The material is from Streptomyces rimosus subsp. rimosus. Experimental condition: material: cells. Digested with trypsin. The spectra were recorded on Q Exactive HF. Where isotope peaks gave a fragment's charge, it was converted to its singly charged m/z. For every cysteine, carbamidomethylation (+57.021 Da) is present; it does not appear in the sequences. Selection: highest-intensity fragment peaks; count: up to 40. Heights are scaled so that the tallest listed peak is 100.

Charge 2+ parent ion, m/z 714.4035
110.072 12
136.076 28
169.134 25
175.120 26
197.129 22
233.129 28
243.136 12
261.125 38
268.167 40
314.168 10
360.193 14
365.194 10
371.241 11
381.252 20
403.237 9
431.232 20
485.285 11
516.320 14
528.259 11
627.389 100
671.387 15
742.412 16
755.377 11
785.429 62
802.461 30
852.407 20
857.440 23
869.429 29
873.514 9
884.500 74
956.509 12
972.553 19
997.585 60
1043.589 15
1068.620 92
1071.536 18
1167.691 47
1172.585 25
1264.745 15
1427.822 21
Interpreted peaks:
175.120: y1 +R
371.241: y3 +PV
485.285: y4 +N
671.387: y6 +SV
785.429: y7 +N
884.500: y8 +V
997.585: y9 +L
1068.620: y10 +A
1167.691: y11 +V
1264.745: y12 +P
261.125: b2 +YP
360.193: b3 +V
431.232: b4 +A
233.129: a2
403.237: a4
169.134: int. PV-CO
197.129: int. PV
268.167: int. PVA
381.252: int. PVAL
136.076: imm(Y)
Putative peptide: YPVALVNSVNPVR - 0.99
PTMs: none | Theoretical neutral mass: 1426.7932 Da | Share of listed intensity explained: 61% | Bond coverage: 10 of 12 | From protein: Threonine synthase (thrC2, A0ABY3YYI6) | Location: 155-167 | Neutral mass: 1426.792 Da | Residues whose order the peaks leave open: S8-V9, P11-V12